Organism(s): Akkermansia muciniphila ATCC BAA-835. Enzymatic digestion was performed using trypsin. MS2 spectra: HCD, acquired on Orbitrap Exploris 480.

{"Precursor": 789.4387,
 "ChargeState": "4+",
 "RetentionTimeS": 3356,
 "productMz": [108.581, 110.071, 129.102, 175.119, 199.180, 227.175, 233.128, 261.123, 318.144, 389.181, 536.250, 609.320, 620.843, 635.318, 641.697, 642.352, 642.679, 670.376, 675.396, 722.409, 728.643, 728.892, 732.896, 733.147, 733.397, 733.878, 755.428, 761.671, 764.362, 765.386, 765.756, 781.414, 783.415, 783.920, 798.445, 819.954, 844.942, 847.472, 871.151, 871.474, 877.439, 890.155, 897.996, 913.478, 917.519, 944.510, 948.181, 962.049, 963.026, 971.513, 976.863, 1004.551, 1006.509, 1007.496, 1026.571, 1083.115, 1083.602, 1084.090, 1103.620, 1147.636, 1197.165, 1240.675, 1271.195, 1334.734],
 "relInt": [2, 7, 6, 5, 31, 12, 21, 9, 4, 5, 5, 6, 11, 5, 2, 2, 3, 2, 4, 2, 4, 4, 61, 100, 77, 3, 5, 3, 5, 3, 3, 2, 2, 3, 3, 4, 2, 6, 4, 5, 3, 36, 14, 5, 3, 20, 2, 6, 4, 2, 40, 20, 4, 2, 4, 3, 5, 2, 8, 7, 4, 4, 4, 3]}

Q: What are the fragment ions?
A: 175.119 [y1 +R], 675.396 [y5], 917.519 [y7 +EL], 1004.551 [y8 +S], 1240.675 [y10 +HV], 620.843 [y10²⁺], 670.376 [y11²⁺ +V], 755.428 [y13²⁺ +GL], 819.954 [y14²⁺ +E], 897.996 [y16²⁺ +GV], 962.049 [y17²⁺ +K], 641.697 [y17³⁺], 1083.115 [y19²⁺ +LE], 722.409 [y19³⁺], 1147.636 [y20²⁺ +E], 1197.165 [y21²⁺ +V], 798.445 [y21³⁺], 847.472 [y22³⁺ +F], 871.151 [y23³⁺ +A], 1334.734 [y24²⁺ +G], 890.155 [y24³⁺], 944.510 [y25³⁺ +Y], 976.863 [y26³⁺ +P], 732.896 [y26⁴⁺], 227.175 [b2 +LL], 1103.620 [b10], 1026.571 [b19²⁺], 199.180 [a2], 233.128 [internal-PY-CO], 261.123 [internal-PY], 318.144 [internal-PYG], 389.181 [internal-PYGA], 536.250 [internal-PYGAF], 635.318 [internal-PYGAFV], 110.071 [Imm-H], 733.147 [y26⁴⁺ 13C], 733.397 [y26⁴⁺ 13C2]

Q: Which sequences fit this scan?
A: LLPYGAFVELEKGVEGLVHVSELSWVKR
Confidence: 99%
Not ruled out: -